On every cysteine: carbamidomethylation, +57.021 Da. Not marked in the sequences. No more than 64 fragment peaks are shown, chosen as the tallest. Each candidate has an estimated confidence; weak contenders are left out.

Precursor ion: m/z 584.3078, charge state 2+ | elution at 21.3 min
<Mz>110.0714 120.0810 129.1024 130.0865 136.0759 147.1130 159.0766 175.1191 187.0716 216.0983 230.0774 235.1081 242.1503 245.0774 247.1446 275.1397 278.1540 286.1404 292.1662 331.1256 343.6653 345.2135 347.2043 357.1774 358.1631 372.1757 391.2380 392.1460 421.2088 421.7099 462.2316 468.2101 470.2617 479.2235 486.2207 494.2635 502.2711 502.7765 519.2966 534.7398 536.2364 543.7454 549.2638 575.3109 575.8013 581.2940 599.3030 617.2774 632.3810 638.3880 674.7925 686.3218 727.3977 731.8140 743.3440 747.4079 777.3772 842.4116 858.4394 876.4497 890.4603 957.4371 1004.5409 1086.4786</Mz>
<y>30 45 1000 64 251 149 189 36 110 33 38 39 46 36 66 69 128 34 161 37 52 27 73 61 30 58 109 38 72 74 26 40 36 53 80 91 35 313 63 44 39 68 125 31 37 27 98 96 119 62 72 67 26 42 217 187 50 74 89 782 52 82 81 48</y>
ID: YKEDIQLMK
ID confidence: almost certain
PTMs: none | Theoretical neutral mass: 1166.6005 Da | Error: +0.4 ppm | Cleavages seen: 8 of 8 | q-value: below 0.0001 | Neutral mass: 1166.601 Da | Residues whose order the peaks leave open: none
Peak annotations: 129.1024 [y1-H2O], 130.0865 [y1-NH3], 136.0759 [imm. Y], 147.1130 [y1], 242.1503 [int. IQ], 245.0774 [int. ED], 275.1397 [b2-NH3], 278.1540 [y2], 292.1662 [b2], 357.1774 [int. DIQ], 358.1631 [int. EDI], 391.2380 [y3], 421.2088 [b3], 470.2617 [int. DIQL], 486.2207 [int. EDIQ], 494.2635 [y8-NH3²⁺], 502.2711 [y4-NH3], 502.7765 [y8²⁺], 519.2966 [y4], 536.2364 [b4], 632.3810 [y5], 747.4079 [y6], 777.3772 [b6], 858.4394 [y7-H2O], 876.4497 [y7], 890.4603 [b7], 1004.5409 [y8]
Likely also present: DATNDFEDVGHSDTAR (3+, m/z 583.92): 175.1191 [y1], 187.0716 [b2], 347.2043 [y3], 462.2316 [y4], 549.2638 [y5], 686.3218 [y6], 743.3440 [y7], 842.4116 [y8], 957.4371 [y9], 1086.4786 [y10]

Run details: Source organism: Arabidopsis thaliana. The protease used was trypsin. Acquisition details: instrument Orbitrap Fusion Lumos, fragmentation HCD.